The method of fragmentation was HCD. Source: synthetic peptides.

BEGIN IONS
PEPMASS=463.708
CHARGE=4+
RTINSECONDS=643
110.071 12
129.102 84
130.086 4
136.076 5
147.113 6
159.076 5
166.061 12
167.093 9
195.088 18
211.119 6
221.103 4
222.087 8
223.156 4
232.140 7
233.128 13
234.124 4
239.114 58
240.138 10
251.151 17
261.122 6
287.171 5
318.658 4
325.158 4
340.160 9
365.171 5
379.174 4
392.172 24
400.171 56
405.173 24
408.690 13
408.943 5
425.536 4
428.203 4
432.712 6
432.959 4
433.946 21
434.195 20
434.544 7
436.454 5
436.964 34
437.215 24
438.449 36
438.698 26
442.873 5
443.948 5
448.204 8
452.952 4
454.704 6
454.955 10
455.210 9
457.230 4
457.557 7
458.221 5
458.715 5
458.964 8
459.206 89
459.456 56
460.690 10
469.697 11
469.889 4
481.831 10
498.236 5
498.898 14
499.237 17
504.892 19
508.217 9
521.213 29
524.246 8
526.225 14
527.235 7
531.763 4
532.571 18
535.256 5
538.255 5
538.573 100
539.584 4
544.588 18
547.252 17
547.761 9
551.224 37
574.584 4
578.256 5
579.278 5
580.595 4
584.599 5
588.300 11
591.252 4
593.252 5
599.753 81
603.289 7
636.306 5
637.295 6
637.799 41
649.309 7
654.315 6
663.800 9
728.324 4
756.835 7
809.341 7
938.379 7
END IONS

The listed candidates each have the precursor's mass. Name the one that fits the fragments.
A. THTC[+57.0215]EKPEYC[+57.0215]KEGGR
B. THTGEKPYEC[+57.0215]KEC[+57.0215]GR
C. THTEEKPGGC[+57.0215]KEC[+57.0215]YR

The answer is B, THTGEKPYEC[+57.0215]KEC[+57.0215]GR. Number of matched b and y ions: 7 for A, 22 for B and 5 for C.

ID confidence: very strong
Ion assignments: H immonium (110.071) | Y immonium (136.076) | TG internal (159.076) | a2+ (211.119) | b2-H2O+ (221.103) | y2+ (232.140) | PY-CO internal (233.128) | b2+ (239.114) | PY internal (261.122) | b6-H2O++ (318.658) | y5++ (325.158) | b3+ (340.160) | b4-H2O+ (379.174) | y3+ (392.172) | y9+++ (400.171) | y6++ (405.173) | y14++++ (438.449) | y14++++ iso1 (438.698) | y10+++ (442.873) | precursor-H2O++++ (459.206) | precursor-NH3++++ (459.456) | y7-H2O++ (460.690) | y7++ (469.697) | y12+++ (504.892) | b5-H2O+ (508.217) | y4+ (521.213) | b5+ (526.225) | y13+++ (538.573) | y8++ (551.224) | b10-H2O++ (593.252) | y9++ (599.753) | b6-H2O+ (636.306) | b6-NH3+ (637.295) | y5+ (649.309) | b6+ (654.315) | y10++ (663.800) | y11++ (728.324) | y12++ (756.835) | y6+ (809.341) | y7+ (938.379)